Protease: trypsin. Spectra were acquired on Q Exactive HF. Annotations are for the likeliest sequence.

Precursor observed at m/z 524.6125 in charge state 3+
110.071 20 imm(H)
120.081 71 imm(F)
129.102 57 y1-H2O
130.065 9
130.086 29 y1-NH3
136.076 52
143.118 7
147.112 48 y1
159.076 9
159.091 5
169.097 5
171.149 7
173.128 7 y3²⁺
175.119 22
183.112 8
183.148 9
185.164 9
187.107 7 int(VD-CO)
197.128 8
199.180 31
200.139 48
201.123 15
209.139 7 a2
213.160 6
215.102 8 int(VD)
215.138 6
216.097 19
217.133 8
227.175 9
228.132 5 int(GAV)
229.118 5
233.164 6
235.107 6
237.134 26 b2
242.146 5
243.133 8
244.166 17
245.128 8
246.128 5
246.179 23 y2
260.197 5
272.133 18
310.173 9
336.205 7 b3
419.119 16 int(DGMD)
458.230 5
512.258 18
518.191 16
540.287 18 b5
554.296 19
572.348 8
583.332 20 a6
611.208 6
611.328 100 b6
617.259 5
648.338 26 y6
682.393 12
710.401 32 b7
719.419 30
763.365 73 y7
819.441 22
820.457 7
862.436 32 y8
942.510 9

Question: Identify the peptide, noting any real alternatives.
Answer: HVVFGAVVDGMDVVK - near certain